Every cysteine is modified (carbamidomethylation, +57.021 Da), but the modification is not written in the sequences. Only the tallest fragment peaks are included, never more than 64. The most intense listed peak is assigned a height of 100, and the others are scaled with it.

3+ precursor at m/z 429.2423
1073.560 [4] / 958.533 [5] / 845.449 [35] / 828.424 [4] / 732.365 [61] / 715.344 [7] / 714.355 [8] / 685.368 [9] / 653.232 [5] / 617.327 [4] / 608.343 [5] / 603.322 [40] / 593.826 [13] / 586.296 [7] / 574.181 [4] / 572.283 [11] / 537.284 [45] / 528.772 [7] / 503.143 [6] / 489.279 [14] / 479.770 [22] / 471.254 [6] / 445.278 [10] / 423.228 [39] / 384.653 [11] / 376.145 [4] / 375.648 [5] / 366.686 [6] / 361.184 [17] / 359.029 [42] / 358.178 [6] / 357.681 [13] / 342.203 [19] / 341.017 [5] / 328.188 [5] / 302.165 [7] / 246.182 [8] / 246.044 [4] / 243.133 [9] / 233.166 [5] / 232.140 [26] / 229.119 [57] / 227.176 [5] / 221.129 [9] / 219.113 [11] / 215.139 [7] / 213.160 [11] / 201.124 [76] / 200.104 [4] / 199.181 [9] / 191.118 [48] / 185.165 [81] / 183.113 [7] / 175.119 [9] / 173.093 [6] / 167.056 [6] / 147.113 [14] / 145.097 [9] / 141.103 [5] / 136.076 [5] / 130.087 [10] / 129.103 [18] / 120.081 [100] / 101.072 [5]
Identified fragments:
- 175.119: y1
- 185.165: a2
- 199.181: int. LL-CO
- 201.124: int. ID-CO
- 213.160: b2
- 215.139: int. LE-CO
- 227.176: int. LL
- 229.119: int. ID
- 232.140: y2
- 243.133: int. LE
- 302.165: y5++
- 328.188: b3
- 342.203: int. IDL
- 357.681: y6-H2O++
- 361.184: y3
- 366.686: y6++
- 423.228: y7++
- 471.254: y8-NH3++
- 479.770: y8++
- 489.279: y4
- 528.772: y9-NH3++
- 537.284: y9++
- 586.296: y5-NH3
- 593.826: y10++
- 603.322: y5
- 714.355: y6-H2O
- 715.344: y6-NH3
- 732.365: y6
- 828.424: y7-NH3
- 845.449: y7
- 958.533: y8
- 1073.560: y9
Best candidate: VIDLLENKEGR
Match probability: 0.99
Could also be: none in contention
Monoisotopic mass: 1284.7038 Da; Share of listed intensity explained: 63%; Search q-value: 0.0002; From protein: TPR domain protein (PBR_1107, D8E017); Protein positions: 398-408; Precursor neutral mass: 1284.705 Da; Order taken from the database: none

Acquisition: The sample was taken from Segatella baroniae B14. Sample details: strain: B14; material: cells; medium: M2-B. Protease for the digest: trypsin. The instrument in this experiment was Q Exactive HF; ions were fragmented by HCD.